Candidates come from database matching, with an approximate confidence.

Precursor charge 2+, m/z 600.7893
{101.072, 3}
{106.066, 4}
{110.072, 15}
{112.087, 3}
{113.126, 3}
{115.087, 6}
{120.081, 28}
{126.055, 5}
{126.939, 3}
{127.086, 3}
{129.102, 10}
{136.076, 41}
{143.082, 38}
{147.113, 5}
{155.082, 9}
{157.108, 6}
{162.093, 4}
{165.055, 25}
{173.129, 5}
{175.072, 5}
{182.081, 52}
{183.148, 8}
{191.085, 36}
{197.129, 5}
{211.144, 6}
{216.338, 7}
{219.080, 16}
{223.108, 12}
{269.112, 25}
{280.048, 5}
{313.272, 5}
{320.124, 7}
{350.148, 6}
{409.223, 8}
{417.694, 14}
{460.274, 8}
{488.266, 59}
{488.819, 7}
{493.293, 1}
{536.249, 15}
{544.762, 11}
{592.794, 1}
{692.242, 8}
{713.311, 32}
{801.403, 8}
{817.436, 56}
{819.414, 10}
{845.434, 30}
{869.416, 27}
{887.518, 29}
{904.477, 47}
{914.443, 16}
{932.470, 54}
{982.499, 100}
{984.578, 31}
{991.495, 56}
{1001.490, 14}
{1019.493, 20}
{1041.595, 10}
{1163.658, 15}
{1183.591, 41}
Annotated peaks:
y8: 982.499
b4: 488.266
a7: 817.436
b8: 932.470
y1: 182.081
a8: 904.477
imm Y: 136.076
a2: 191.085
y6: 713.311
b7: 845.434
y7: 869.416
y2: 269.112
b9: 1019.493
b2: 219.080
b9-H2O: 1001.490
internal SS: 175.072
imm R-NH3: 112.087
Candidates:
* SMIRPPYSSY	99%
Modified residues: none
Theoretical neutral mass: 1199.5645 Da
Precursor error: -0.4 ppm
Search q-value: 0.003
Source protein: Amelogenin, Y isoform (AMELY, Q99218)
Position in protein: 58-67
Residues the ladder does not order: S1-M2, P5-Y7

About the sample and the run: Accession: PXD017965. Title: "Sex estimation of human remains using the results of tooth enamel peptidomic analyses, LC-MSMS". The sample comes from Homo sapiens. The sample: material: tooth enamel (archaeological remains). Protease treatment was omitted before the peptides were measured. Data were collected on Q Exactive.